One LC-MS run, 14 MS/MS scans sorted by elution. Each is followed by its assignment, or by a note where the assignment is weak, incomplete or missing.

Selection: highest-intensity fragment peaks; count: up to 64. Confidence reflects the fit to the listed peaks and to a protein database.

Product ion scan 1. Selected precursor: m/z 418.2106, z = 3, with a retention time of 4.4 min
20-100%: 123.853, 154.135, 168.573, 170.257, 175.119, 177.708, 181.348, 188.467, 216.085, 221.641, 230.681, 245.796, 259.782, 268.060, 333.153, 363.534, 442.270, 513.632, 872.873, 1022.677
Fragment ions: nothing assigned
Rank 1: no reliable match
Observed mass: 1251.610 Da

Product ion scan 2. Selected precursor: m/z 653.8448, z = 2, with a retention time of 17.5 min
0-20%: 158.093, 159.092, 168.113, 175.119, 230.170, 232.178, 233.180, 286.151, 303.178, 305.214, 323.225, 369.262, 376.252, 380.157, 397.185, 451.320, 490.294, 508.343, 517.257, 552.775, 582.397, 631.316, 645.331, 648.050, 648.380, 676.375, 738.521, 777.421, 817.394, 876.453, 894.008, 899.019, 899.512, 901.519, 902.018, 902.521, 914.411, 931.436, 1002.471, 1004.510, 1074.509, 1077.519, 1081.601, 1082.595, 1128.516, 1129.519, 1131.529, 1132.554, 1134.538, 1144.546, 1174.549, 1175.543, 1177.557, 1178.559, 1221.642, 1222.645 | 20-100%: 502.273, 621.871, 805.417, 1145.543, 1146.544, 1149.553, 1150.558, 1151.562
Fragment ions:
  175.119 y1+ +R
  303.178 y2+ +Q
  502.273 y4+ +AQ
  631.316 y5+ +E
  817.394 y6+ +W
  931.436 y7+ +N
  376.252 b1+ +(tmtpro)-A
  490.294 b2+ +N
  676.375 b3+ +W
  805.417 b4+ +E
  876.453 b5+ +A
  1004.510 b6+ +Q
  158.093 y1-NH3+
  286.151 y2-NH3+
  914.411 y7-NH3+
  648.380 a3+
  777.421 a4+
  645.331 precursor-NH3++
  159.092 immonium W
  305.214 whole tag
Rank 1: (tmtpro)-ANWEAQQR
Confidence in the match: 99%
Error: +0.0 ppm
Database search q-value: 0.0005
Observed mass: 1305.675 Da
Stretches of unproven order: none

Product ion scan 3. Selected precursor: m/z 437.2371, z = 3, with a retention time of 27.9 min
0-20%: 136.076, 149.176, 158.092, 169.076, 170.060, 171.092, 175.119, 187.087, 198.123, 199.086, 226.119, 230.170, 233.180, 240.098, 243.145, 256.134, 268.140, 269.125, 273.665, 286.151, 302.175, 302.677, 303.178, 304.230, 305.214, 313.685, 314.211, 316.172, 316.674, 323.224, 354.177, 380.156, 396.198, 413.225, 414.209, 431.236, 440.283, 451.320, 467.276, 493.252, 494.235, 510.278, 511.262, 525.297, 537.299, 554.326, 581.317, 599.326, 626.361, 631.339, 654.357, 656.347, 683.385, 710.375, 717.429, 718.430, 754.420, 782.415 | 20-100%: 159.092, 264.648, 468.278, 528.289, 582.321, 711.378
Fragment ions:
  175.119 y1+ +R
  303.178 y2+ +Q
  431.236 y3+ +Q
  528.289 y4+ +P
  264.648 y4++
  599.326 y5+ +A
  656.347 y6+ +G
  468.278 b1+ +(tmtpro)-Y
  654.357 b2+ +W
  711.378 b3+ +G
  782.415 b4+ +A
  158.092 y1-NH3+
  286.151 y2-NH3+
  413.225 y3-H2O+
  414.209 y3-NH3+
  510.278 y4-H2O+
  511.262 y4-NH3+
  256.134 y4-NH3++
  440.283 a1+
  626.361 a2+
  683.385 a3+
  754.420 a4+
  198.123 internal PQ-CO
  226.119 internal PQ
  354.177 internal PQQ
  136.076 immonium Y
  159.092 immonium W
  305.214 whole tag
Rank 1: (tmtpro)-YWGAPQQR
Confidence in the match: 99%
Error: -0.4 ppm
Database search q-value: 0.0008
Observed mass: 1308.689 Da
Stretches of unproven order: none

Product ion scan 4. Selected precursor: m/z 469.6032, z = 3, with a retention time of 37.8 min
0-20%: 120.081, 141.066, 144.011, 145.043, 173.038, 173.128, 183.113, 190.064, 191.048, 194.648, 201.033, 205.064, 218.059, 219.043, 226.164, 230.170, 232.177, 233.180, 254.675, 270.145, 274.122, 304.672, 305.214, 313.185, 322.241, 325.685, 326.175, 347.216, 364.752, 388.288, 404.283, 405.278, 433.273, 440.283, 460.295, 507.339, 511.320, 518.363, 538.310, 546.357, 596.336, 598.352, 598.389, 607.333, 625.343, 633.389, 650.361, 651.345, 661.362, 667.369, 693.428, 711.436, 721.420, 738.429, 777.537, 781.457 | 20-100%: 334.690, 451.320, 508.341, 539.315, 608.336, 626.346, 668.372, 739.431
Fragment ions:
  451.320 y1+ +K(tmtpro)
  226.164 y1++
  508.341 y2+ +G
  254.675 y2++
  668.372 y3+ +C(cam)
  334.690 y3++
  781.457 y4+ +L
  539.315 b2+ +(tmtpro)-YA
  626.346 b3+ +S
  739.431 b4+ +L
  650.361 y3-H2O+
  651.345 y3-NH3+
  326.175 y3-NH3++
  608.336 b3-H2O+
  721.420 b4-H2O+
  440.283 a1+
  511.320 a2+
  598.352 a3+
  711.436 a4+
  190.064 internal C(cam)G-CO
  218.059 internal C(cam)G
  274.122 internal LC(cam)
  305.214 whole tag
Rank 1: (tmtpro)-YASLC(cam)GK(tmtpro)
Confidence in the match: 90%
Error: -0.5 ppm
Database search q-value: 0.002
Observed mass: 1405.788 Da
Stretches of unproven order: Y1-A2

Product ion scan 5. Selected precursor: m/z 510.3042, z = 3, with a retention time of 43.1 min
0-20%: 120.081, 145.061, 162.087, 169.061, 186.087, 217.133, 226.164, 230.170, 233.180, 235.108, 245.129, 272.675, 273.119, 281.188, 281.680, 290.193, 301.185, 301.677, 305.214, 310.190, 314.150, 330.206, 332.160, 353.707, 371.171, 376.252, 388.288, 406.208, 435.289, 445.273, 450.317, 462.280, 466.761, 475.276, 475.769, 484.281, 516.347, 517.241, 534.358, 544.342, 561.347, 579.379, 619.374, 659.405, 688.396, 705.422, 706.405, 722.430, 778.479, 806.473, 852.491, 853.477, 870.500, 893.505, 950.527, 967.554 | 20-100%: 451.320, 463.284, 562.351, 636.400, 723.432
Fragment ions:
  451.320 y1+ +K(tmtpro)
  226.164 y1++
  579.379 y2+ +Q
  290.193 y2++
  636.400 y3+ +G
  723.432 y4+ +S
  870.500 y5+ +F
  967.554 y6+ +P
  484.281 y6++
  376.252 b1+ +(tmtpro)-A
  463.284 b2+ +S
  562.351 b3+ +V
  659.405 b4+ +P
  806.473 b5+ +F
  893.505 b6+ +S
  950.527 b7+ +G
  281.680 y2-NH3++
  619.374 y3-NH3+
  310.190 y3-NH3++
  705.422 y4-H2O+
  706.405 y4-NH3+
  353.707 y4-NH3++
  852.491 y5-H2O+
  853.477 y5-NH3+
  475.276 y6-H2O++
  475.769 y6-NH3++
  445.273 b2-H2O+
  544.342 b3-H2O+
  435.289 a2+
  534.358 a3+
  778.479 a5+
  145.061 internal SG
  186.087 internal GQ
  217.133 internal PF-CO
  235.108 internal FS
  245.129 internal PF
  273.119 internal SGQ
  314.150 internal PFS-H2O
  332.160 internal PFS
  517.241 internal PFSGQ
  120.081 immonium F
  305.214 whole tag
Rank 1: (tmtpro)-ASVPFSGQK(tmtpro)
Confidence in the match: 99%
Error: +0.1 ppm
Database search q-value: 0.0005
Observed mass: 1527.891 Da
Stretches of unproven order: none

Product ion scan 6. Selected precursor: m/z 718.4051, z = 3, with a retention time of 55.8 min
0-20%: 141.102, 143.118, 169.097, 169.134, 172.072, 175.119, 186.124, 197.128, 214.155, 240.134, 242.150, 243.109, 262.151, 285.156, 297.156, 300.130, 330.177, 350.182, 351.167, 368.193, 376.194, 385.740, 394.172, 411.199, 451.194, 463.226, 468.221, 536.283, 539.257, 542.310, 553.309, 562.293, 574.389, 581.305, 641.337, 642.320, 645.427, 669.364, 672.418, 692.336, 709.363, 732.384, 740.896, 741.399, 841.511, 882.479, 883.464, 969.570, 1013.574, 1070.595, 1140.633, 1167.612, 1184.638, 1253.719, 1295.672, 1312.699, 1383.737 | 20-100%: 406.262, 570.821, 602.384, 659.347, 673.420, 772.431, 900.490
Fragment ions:
  175.119 y1+ +R
  262.151 y2+ +S
  376.194 y3+ +N
  463.226 y4+ +S
  562.293 y5+ +V
  659.347 y6+ +P
  330.177 y6++
  772.431 y7+ +L
  900.490 y8+ +Q
  1013.574 y9+ +I
  1070.595 y10+ +G
  1184.638 y11+ +N
  1312.699 y12+ +Q
  1383.737 y13+ +A
  740.896 y14++ +P
  406.262 b1+ +(tmtpro)-T
  602.384 b3+ +PV
  673.420 b4+ +A
  841.511 b6+ +PA
  969.570 b7+ +Q
  1140.633 b9+ +NG
  1253.719 b10+ +I
  641.337 y6-H2O+
  642.320 y6-NH3+
  882.479 y8-H2O+
  883.464 y8-NH3+
  1167.612 y11-NH3+
  1295.672 y12-NH3+
  732.384 y14-NH3++
  574.389 a3+
  645.427 a4+
  141.102 internal AP-CO
  169.097 internal AP
  169.134 internal PV-CO
  172.072 internal NG
  197.128 internal PV
  214.155 internal IQ-CO
  240.134 internal APA
  242.150 internal IQ
  243.109 internal QN
  285.156 internal NGI
  297.156 internal PAQ
  300.130 internal QNG
  368.193 internal APAQ
  411.199 internal PAQN
  468.221 internal PAQNG
  581.305 internal PAQNGI
  741.399 y14++ iso1
Rank 1: (tmtpro)-TPVAPAQNGIQLPVSNSR
Confidence in the match: 99%
Error: +0.4 ppm
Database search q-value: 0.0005
Observed mass: 2152.193 Da
Stretches of unproven order: P2-V3

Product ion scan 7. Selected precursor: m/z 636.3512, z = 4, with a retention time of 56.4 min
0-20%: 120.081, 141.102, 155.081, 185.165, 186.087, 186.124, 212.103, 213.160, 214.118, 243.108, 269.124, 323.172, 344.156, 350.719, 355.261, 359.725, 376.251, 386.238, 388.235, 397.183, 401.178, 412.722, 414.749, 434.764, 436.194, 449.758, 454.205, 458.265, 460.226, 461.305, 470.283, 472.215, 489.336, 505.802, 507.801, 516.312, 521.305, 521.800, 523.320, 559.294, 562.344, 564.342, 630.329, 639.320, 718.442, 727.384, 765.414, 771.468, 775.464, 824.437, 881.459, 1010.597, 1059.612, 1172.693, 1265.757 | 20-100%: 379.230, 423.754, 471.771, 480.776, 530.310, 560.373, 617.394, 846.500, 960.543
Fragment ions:
  460.226 y6+
  559.294 y7+ +V
  630.329 y8+ +A
  727.384 y9+ +P
  824.437 y10+ +P
  412.722 y10++
  881.459 y11+ +G
  639.320 y17++
  461.305 b2+ +(tmtpro)-GV
  560.373 b3+ +V
  617.394 b4+ +G
  771.468 b6+ +PG
  1010.597 b9+ +PAA
  1265.757 b12+ +IAA
  186.087 internal GGA
  212.103 internal GPG
  214.118 internal VGG
  243.108 internal GGGA
  269.124 internal PGGG
  323.172 internal PGPA
  397.183 internal PGGGGA
Rank 1: (tmtpro)-GVVGPGPAAIAAPGGGGAGPPAVGGGGGR
Confidence in the match: 90%
Error: +0.8 ppm
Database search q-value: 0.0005
Observed mass: 2541.376 Da
Stretches of unproven order: G1-V2, P5-G6, P7-A9, I10-A12, P13-A18, G24-R29

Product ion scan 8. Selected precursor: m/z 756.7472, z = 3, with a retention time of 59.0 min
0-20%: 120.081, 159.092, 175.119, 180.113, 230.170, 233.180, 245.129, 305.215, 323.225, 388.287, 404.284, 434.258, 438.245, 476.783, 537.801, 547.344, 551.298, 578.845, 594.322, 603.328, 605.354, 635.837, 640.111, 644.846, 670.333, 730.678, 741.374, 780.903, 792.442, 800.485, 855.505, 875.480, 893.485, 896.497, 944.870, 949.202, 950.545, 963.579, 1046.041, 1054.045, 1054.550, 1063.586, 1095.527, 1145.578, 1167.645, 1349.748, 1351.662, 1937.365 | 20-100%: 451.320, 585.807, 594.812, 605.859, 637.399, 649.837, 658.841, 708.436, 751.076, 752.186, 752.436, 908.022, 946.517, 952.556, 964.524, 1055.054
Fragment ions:
  451.320 y1+ +K(tmtpro)
  637.399 y2+ +W
  708.436 y3+ +A
  855.505 y4+ +F
  952.556 y5+ +P
  476.783 y5++
  1167.645 y7+ +SQ
  434.258 b1+ +(tmtpro)-E
  547.344 b2+ +I
  792.442 b5+ +SSA
  893.485 b6+ +T
  964.524 b7+ +A
  551.298 b8++ +H
  594.812 b9++ +S
  658.841 b10++ +Q
  780.903 b12++ +PF
  1063.586 y6-NH3+
  875.480 b6-H2O+
  946.517 b7-H2O+
  585.807 b9-H2O++
  649.837 b10-H2O++
  751.076 precursor-NH3+++
  245.129 internal PF
  120.081 immonium F
  159.092 immonium W
  305.215 whole tag
Rank 1: (tmtpro)-EISSATAHSQPFAWK(tmtpro)
Confidence in the match: 99%
Error: +0.1 ppm
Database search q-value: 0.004
Observed mass: 2267.220 Da
Stretches of unproven order: S3-A5

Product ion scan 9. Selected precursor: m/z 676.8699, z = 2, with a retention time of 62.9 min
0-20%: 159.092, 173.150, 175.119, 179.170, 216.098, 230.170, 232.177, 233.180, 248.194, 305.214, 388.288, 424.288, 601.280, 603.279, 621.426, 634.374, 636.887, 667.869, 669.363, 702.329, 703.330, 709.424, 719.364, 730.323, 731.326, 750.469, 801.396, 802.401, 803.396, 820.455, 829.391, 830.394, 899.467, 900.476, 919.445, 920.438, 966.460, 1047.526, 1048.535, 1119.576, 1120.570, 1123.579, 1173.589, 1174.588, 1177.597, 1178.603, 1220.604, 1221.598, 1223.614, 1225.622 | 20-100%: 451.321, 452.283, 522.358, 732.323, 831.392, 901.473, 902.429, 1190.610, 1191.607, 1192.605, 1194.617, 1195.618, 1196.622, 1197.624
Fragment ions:
  175.119 y1+ +R
  719.364 y5+
  634.374 b3+ +(tmtpro)-TVE
  820.455 b4+ +W
  702.329 y5-NH3+
  830.394 y6-H2O+
  831.392 y6-NH3+
  667.869 precursor-H2O++
  159.092 immonium W
  305.214 whole tag
Rank 1: (tmtpro)-TVEWLNMR
Confidence in the match: 85%
Error: +0.7 ppm
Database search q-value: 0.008
Observed mass: 1351.725 Da
Stretches of unproven order: T1-E3, L5-M7

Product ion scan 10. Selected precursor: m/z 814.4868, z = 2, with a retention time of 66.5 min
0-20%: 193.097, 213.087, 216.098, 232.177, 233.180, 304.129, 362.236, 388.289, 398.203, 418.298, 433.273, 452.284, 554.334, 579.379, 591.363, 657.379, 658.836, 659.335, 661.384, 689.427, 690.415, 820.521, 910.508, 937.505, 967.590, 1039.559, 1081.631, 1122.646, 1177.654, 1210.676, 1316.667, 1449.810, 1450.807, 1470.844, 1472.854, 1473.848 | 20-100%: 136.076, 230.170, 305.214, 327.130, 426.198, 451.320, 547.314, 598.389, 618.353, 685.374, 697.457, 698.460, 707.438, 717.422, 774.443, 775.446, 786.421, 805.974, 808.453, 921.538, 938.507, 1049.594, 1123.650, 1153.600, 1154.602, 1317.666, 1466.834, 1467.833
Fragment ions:
  451.320 y1+ +K(tmtpro)
  579.379 y2+ +Q
  707.438 y3+ +Q
  820.521 y4+ +I
  967.590 y5+ +F
  1081.631 y6+ +N
  1210.676 y7+ +E
  418.298 b1+ +(tmtpro)-L
  661.384 b3+ +EN
  808.453 b4+ +F
  921.538 b5+ +I
  1049.594 b6+ +Q
  1177.654 b7+ +Q
  689.427 y3-H2O+
  690.415 y3-NH3+
  805.974 precursor-NH3++
  305.214 whole tag
Rank 1: (tmtpro)-LENFIQQK(tmtpro)
Confidence in the match: 99%
Error: +0.0 ppm
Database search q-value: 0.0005
Observed mass: 1626.959 Da
Stretches of unproven order: none

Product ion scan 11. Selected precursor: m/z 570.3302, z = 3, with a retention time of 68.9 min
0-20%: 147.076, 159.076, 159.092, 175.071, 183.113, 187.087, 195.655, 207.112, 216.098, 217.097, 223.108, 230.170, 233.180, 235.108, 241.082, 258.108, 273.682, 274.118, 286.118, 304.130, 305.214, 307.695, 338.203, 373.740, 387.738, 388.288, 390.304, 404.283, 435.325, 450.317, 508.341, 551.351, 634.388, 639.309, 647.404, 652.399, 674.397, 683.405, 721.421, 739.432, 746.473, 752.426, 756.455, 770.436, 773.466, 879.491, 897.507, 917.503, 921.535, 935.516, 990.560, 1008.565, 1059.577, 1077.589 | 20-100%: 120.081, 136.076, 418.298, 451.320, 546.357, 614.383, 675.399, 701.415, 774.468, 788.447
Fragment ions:
  451.320 y1+ +K(tmtpro)
  614.383 y2+ +Y
  307.695 y2++
  701.415 y3+ +S
  788.447 y4+ +S
  935.516 y5+ +F
  418.298 b1+ +(tmtpro)-I
  546.357 b2+ +Q
  675.399 b3+ +E
  774.468 b4+ +V
  921.535 b5+ +F
  1008.565 b6+ +S
  683.405 y3-H2O+
  770.436 y4-H2O+
  917.503 y5-H2O+
  756.455 b4-H2O+
  990.560 b6-H2O+
  1077.589 b7-H2O+
  390.304 a1+
  647.404 a3+
  746.473 a4+
  147.076 internal SS-CO
  175.071 internal SS
  207.112 internal FS-CO
  217.097 internal FS-H2O
  235.108 internal FS
  258.108 internal QE
  120.081 immonium F
  136.076 immonium Y
  305.214 whole tag
Rank 1: (tmtpro)-IQEVFSSYK(tmtpro)
Confidence in the match: 99%
Error: -0.3 ppm
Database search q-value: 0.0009
Observed mass: 1707.969 Da
Stretches of unproven order: none

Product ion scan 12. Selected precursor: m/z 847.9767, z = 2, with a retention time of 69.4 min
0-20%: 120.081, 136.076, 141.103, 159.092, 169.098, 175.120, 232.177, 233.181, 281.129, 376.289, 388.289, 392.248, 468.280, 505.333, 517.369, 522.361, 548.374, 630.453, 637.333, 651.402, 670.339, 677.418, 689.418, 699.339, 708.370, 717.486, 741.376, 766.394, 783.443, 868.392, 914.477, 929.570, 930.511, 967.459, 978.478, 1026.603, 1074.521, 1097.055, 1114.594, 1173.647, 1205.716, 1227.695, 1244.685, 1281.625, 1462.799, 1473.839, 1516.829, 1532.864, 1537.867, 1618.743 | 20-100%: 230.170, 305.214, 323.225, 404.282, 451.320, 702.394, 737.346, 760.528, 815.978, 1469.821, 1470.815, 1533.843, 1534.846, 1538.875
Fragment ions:
  175.120 y1+ +R
  766.394 y6+
  978.478 y8+ +PD
  404.282 b1+ +(tmtpro)-V
  517.369 b2+ +L
  630.453 b3+ +L
  717.486 b4+ +S
  929.570 b6+ +PD
  1205.716 b8+ +YL
  702.394 y6-CH4SO+
  914.477 y8-CH4SO+
  1114.594 y10-CH4SO+
  637.333 y11-H2O++
  376.289 a1+
  815.978 precursor-CH4SO++
  136.076 immonium Y
  305.214 whole tag
Rank 1: (tmtpro)-VLLSPDYLPAM(ox)R
Confidence in the match: 80%
Observed mass: 1693.939 Da

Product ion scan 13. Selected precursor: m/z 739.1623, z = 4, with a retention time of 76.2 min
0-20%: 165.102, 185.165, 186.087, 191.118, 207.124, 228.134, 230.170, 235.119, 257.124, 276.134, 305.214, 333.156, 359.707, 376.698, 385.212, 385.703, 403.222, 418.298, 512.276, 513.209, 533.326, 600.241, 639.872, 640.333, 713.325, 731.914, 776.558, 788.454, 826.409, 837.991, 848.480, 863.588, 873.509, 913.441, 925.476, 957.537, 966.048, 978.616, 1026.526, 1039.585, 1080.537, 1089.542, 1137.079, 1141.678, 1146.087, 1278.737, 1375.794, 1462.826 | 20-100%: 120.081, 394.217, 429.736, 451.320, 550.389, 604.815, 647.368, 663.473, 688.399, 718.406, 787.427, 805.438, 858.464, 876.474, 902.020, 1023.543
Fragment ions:
  451.320 y1+ +K(tmtpro)
  550.389 y2+ +V
  663.473 y3+ +L
  776.558 y4+ +L
  863.588 y5+ +S
  978.616 y6+ +D
  1141.678 y7+ +Y
  1278.737 y8+ +H
  639.872 y8++
  1375.794 y9+ +P
  688.399 y9++
  1462.826 y10+ +S
  731.914 y10++
  788.454 y11++ +I
  837.991 y12++ +V
  873.509 y13++ +A
  902.020 y14++ +G
  966.048 y15++ +Q
  1039.585 y16++ +F
  418.298 b1+ +(tmtpro)-L
  533.326 b2+ +D
  647.368 b3+ +N
  718.406 b4+ +A
  805.438 b5+ +S
  876.474 b6+ +A
  1023.543 b7+ +F
  1089.542 b18++
  1146.087 b19++ +L
  957.537 y15-NH3++
  787.427 b5-H2O+
  858.464 b6-H2O+
  1080.537 b18-H2O++
  1137.079 b19-H2O++
  848.480 a6+
  186.087 internal NA
  207.124 internal PH-CO
  228.134 internal GAV
  235.119 internal PH
  257.124 internal QGA
  276.134 internal FQ
  333.156 internal FQG
  513.209 internal PHYD
  600.241 internal PHYDS
  713.325 internal PHYDSL
  120.081 immonium F
  305.214 whole tag
Rank 1: (tmtpro)-LDNASAFQGAVISPHYDSLLVK(tmtpro)
Confidence in the match: 99%
Error: -0.2 ppm
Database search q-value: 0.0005
Observed mass: 2952.620 Da
Stretches of unproven order: none

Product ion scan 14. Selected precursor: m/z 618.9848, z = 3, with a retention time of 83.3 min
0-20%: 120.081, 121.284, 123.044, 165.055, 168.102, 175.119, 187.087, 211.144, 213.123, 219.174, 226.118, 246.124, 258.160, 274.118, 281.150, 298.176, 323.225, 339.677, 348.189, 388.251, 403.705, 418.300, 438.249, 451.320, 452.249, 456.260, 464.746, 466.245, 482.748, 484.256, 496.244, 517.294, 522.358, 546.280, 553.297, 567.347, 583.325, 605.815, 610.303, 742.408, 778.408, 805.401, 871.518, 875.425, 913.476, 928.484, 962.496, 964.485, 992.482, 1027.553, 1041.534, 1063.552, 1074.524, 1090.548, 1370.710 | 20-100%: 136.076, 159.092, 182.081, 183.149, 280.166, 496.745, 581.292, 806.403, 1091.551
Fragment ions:
  182.081 y1+ +Y
  281.150 y2+ +V
  452.249 b1+ +(tmtpro)-M(ox)
  581.292 b2+ +E
  806.403 b4+ +PQ
  992.482 b5+ +W
  1091.551 b6+ +V
  517.294 b2-CH4SO+
  742.408 b4-CH4SO+
  928.484 b5-CH4SO+
  1027.553 b6-CH4SO+
  1074.524 b6-NH3+
  1370.710 b9-H2O+
  553.297 a2+
  778.408 a4+
  964.485 a5+
  1063.552 a6+
  183.149 internal PI-CO
  211.144 internal PI
  226.118 internal PQ
  246.124 internal SW-CO
  274.118 internal SW
  280.166 internal PIS-H2O
  298.176 internal PIS
  484.256 internal PISW
  583.325 internal PISWV
  136.076 immonium Y
  159.092 immonium W
Rank 1: (tmtpro)-M(ox)EPQWVPISWVY
Confidence in the match: 99%
Error: -1.1 ppm
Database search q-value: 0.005
Observed mass: 1853.933 Da
Stretches of unproven order: P3-Q4, P7-W10

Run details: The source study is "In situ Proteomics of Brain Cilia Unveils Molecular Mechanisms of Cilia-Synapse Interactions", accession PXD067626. The sample under study is from Mus musculus. Proximity biotinylation with an Arl13b-TurboID knock-in mouse was used to map the proteome of primary cilia in brain and compare it with kidney cilia. Streptavidin-enriched biotinylated proteins from TurboID and control tissues were quantified by multiplexed TMTpro proteomics after high-pH fractionation. Recorded for this sample: extract: streptavidin-enriched biotinylated proteins; fraction: fraction 9. Protein cleavage by trypsin. Fragmentation by HCD.